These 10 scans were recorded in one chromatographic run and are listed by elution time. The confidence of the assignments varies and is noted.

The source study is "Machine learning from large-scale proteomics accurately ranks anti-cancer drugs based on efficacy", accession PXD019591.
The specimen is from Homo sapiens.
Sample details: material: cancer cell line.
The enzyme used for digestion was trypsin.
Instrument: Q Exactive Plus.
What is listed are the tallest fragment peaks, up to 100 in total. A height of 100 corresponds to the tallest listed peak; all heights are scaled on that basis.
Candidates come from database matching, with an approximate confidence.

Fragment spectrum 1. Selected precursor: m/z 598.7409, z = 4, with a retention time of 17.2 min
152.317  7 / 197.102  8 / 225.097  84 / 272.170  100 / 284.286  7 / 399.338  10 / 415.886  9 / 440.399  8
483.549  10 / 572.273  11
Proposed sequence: SHSDASVGSHSSTESEHGSSS[+79.9663]PR
Posterior probability: 0.45
Annotation:
272.170,y2
225.097,b2
572.273,y6-H3PO4
197.102,a2

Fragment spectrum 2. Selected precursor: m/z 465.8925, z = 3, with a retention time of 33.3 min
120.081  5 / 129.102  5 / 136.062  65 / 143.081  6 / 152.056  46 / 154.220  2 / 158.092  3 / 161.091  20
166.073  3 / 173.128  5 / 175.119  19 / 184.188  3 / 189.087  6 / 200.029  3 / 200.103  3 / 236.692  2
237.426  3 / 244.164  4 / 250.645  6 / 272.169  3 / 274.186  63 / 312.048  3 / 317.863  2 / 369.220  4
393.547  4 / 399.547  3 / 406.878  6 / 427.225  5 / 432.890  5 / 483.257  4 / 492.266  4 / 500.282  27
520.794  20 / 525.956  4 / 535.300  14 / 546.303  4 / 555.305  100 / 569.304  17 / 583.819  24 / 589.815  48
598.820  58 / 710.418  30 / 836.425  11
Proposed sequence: TSS[+79.9663]SSRPLPEVR
Posterior probability: 0.98
Chemical formula: C54H95N18O23P; Calculated mass: 1394.6555 Da; Share of listed intensity explained: 53%
Annotation:
175.119,y1
274.186,y2
500.282,y4
250.645,y4²⁺
710.418,y6
520.794,y9²⁺
189.087,b2
158.092,y1-NH3
483.257,y4-NH3
555.305,y10-H3PO4²⁺
598.820,y11-H3PO4²⁺
161.091,a2

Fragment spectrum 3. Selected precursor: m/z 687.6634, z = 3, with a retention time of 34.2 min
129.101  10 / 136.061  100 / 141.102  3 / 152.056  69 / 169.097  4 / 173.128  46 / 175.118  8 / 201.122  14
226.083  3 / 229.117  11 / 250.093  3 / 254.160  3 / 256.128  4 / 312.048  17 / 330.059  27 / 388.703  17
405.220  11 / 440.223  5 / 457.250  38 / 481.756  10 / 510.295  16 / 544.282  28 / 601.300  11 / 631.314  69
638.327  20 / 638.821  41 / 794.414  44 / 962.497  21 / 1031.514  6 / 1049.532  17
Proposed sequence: RPPGPTTSPASTS[+79.9663]LSSPGQR
Posterior probability: 0.75
Not ruled out: RPPGPTTSPAST[+79.9663]SLSSPGQR, probability 0.15
Annotation for the leading candidate:
175.118,y1
457.250,y4
544.282,y5
631.314,y6
254.160,b2
794.414,b8
962.497,b10
481.756,b10²⁺
1049.532,b11
440.223,y4-NH3
388.703,b8-H2O²⁺
1031.514,b11-H2O
256.128,internal-GPT

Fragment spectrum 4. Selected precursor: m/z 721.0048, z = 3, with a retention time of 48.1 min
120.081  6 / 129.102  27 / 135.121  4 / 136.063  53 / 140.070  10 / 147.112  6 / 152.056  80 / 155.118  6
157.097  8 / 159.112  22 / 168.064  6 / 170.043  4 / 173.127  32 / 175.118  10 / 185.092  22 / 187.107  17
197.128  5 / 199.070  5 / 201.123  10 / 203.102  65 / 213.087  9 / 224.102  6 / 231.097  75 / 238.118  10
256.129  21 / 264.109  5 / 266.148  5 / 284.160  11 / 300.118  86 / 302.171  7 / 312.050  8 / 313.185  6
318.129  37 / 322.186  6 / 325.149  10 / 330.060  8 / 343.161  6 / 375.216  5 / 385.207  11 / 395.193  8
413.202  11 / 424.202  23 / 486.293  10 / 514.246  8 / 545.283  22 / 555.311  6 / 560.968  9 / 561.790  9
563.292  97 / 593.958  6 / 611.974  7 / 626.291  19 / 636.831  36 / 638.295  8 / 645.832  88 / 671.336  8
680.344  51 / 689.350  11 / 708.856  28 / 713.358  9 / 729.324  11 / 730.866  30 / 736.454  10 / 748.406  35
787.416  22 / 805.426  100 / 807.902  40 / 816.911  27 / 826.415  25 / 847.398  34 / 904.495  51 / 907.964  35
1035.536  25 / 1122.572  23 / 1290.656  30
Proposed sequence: TESITATS[+79.9663]PASMVGGKPGSFR
Posterior probability: 0.98
Chemical formula: C88H146N25O34PS; Calculated mass: 2159.9922 Da; Share of listed intensity explained: 64%
Annotation:
175.118,y1
322.186,y2
563.292,y5
748.406,y7
805.426,y8
904.495,y9
1035.536,y10
1122.572,y11
561.790,y11²⁺
1290.656,y13
645.832,y13²⁺
231.097,b2
318.129,b3
545.283,y5-H2O
787.416,y8-H2O
636.831,y13-H2O²⁺
680.344,y14-H3PO4²⁺
730.866,y15-H3PO4²⁺
816.911,y17-H3PO4²⁺
213.087,b2-H2O
300.118,b3-H2O
413.202,b4-H2O
514.246,b5-H2O
203.102,a2
129.102,internal-VG-CO
157.097,internal-VG
173.127,internal-SI-CO
201.123,internal-SI
238.118,internal-PAS-H2O
256.129,internal-PAS
284.160,internal-SIT-H2O
302.171,internal-SIT
120.081,imm(F)

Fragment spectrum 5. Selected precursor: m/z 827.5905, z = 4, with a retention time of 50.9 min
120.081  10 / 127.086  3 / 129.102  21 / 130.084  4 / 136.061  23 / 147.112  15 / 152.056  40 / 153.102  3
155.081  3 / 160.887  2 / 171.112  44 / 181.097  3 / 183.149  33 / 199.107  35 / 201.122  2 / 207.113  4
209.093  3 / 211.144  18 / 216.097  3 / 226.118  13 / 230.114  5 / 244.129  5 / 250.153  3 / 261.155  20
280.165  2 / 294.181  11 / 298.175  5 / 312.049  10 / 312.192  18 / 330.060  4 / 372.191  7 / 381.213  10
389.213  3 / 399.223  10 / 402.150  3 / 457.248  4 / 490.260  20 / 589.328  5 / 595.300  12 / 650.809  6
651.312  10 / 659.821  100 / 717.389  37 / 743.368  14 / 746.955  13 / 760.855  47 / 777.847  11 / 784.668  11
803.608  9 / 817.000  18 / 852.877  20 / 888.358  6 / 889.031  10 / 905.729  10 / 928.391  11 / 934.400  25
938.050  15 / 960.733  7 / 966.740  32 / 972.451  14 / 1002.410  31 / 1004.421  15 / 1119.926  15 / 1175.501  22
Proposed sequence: TPLSFTNPLHS[+79.9663]DDS[+79.9663]DSDERNSDGAVTQNK
Posterior probability: 0.75
Not ruled out: TPLSFT[+79.9663]NPLHSDDS[+79.9663]DSDERNSDGAVTQNK, probability 0.10; TPLSFTNPLHS[+79.9663]DDSDS[+79.9663]DERNSDGAVTQNK, probability 0.10
Annotation for the leading candidate:
147.112,y1
261.155,y2
389.213,y3
490.260,y4
589.328,y5
717.389,y7
595.300,y11²⁺
659.821,y12²⁺
760.855,y14²⁺
199.107,b2
312.192,b3
399.223,b4
129.102,y1-H2O
130.084,y1-NH3
244.129,y2-NH3
372.191,y3-NH3
650.809,y12-H2O²⁺
651.312,y12-NH3²⁺
852.877,y16-H3PO4²⁺
1119.926,y20-H3PO4²⁺
181.097,b2-H2O
294.181,b3-H2O
381.213,b4-H2O
743.368,b7-H2O
171.112,a2
183.149,internal-PL-CO
201.122,internal-LS
211.144,internal-PL
216.097,internal-TN
230.114,internal-TQ
280.165,internal-PLS-H2O
298.175,internal-PLS
120.081,imm(F)

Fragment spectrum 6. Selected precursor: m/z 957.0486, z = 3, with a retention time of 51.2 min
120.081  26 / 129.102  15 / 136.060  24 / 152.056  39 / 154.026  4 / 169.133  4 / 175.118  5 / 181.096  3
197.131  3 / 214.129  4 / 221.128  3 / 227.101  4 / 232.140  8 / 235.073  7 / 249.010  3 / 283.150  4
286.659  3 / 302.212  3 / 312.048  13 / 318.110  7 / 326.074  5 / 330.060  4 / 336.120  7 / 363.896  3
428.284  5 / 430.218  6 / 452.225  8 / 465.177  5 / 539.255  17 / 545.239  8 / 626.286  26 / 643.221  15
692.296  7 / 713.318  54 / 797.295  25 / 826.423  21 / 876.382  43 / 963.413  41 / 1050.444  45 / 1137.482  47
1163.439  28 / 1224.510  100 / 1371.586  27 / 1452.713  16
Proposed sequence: RGS[+79.9663]FDATGSGFSM[+15.9949]TFSSSSYSSSGYGR
Posterior probability: 0.99
Chemical formula: C117H170N33O48PS; Calculated mass: 2868.1334 Da; Share of listed intensity explained: 74%
Annotation:
175.118,y1
232.140,y2
452.225,y4
539.255,y5
626.286,y6
713.318,y7
876.382,y8
963.413,y9
1050.444,y10
1137.482,y11
1224.510,y12
1371.586,y13
214.129,b2
643.221,b5
1163.439,b11
283.150,b3-H3PO4
430.218,b4-H3PO4
545.239,b5-H3PO4
797.295,b7-H2O
235.073,internal-SM[+15.9949]
318.110,internal-SM[+15.9949]T-H2O
336.120,internal-SM[+15.9949]T
120.081,imm(F)

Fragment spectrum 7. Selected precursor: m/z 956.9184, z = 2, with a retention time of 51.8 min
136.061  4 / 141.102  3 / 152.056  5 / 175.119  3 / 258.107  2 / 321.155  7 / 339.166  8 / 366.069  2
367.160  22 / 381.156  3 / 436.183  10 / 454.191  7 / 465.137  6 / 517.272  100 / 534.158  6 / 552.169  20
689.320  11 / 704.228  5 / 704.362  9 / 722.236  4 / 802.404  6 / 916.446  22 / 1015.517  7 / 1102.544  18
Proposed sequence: [-17.0265]-QS[+79.9663]SVSSTASVNLGDPGSTR
Posterior probability: 0.60
Not ruled out: [-17.0265]-QSS[+79.9663]VSSTASVNLGDPGSTR, probability 0.40
Annotation for the leading candidate:
175.119,y1
517.272,y5
689.320,y7
802.404,y8
916.446,y9
1015.517,y10
1102.544,y11
366.069,b3
465.137,b4
552.169,b5
367.160,b4-H3PO4
454.191,b5-H3PO4
534.158,b5-H2O
722.236,b7-H2O

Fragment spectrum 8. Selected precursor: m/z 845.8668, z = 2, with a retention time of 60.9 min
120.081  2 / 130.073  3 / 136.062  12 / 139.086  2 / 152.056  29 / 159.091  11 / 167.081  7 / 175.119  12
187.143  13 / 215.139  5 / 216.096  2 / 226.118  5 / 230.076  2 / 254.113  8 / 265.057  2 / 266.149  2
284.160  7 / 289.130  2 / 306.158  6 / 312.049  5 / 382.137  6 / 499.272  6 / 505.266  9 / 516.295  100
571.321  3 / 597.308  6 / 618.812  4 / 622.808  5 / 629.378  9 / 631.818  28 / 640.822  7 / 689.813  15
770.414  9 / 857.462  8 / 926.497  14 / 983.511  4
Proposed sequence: TIS[+79.9663]PSTS[+79.9663]NNIPLMR
Posterior probability: 0.80
Not ruled out: TIS[+79.9663]PS[+79.9663]TSNNIPLMR, probability 0.10; TIS[+79.9663]PST[+79.9663]SNNIPLMR, probability 0.10
Annotation for the leading candidate:
175.119,y1
306.158,y2
516.295,y4
629.378,y5
857.462,y7
215.139,b2
382.137,b3
289.130,y2-NH3
499.272,y4-NH3
689.813,y12-H3PO4²⁺
284.160,b3-H3PO4
187.143,a2
265.057,internal-S[+79.9663]P

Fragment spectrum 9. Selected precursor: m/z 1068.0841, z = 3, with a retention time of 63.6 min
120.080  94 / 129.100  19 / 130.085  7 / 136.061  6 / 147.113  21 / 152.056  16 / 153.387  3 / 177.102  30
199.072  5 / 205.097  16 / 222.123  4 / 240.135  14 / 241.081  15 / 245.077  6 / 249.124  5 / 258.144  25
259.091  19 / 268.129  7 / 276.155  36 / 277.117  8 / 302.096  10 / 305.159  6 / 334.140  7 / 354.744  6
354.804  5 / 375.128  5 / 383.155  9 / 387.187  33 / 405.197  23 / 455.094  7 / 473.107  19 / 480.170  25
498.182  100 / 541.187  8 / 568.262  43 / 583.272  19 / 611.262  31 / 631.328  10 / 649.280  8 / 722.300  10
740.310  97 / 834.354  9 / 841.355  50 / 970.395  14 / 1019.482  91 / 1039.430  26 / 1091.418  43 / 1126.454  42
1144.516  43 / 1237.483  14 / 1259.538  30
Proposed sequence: [-17.0265]-QGVDDIEKFEDEGAGFEESS[+79.9663]ETGDYEEK
Posterior probability: 0.85
Not ruled out: [-17.0265]-QGVDDIEKFEDEGAGFEES[+79.9663]SETGDYEEK, probability 0.15
Chemical formula: C132H189N30O61P; Calculated mass: 3201.2347 Da; Share of listed intensity explained: 78%
Annotation for the leading candidate:
147.113,y1
276.155,y2
405.197,y3
568.262,y4
841.355,y7
970.395,y8
268.129,b3
383.155,b4
498.182,b5
611.262,b6
740.310,b7
1144.516,b10
1259.538,b11
129.100,y1-H2O
130.085,y1-NH3
258.144,y2-H2O
387.187,y3-H2O
1039.430,y9-H3PO4
1126.454,y10-H3PO4
480.170,b5-H2O
722.300,b7-H2O
240.135,a3
583.272,a6
177.102,internal-GF-CO
205.097,internal-GF
241.081,internal-EE-H2O
245.077,internal-ED
249.124,internal-FE-CO
259.091,internal-EE
277.117,internal-FE
302.096,internal-DEG
334.140,internal-GFE
120.080,imm(F)

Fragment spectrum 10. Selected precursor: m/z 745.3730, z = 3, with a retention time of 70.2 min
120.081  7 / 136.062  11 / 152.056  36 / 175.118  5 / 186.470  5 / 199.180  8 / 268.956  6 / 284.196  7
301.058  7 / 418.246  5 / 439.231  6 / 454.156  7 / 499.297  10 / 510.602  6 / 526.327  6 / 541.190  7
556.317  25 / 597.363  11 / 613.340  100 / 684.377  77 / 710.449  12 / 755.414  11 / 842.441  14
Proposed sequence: LLGLELALSS[+79.9663]DAESAAGGPAGVR
Posterior probability: 0.45
Not ruled out: LLGLELALS[+79.9663]SDAESAAGGPAGVR, probability 0.45
Annotation for the leading candidate:
175.118,y1
499.297,y5
556.317,y6
613.340,y7
684.377,y8
755.414,y9
842.441,y10
284.196,b3
526.327,b5
710.449,b7
199.180,a2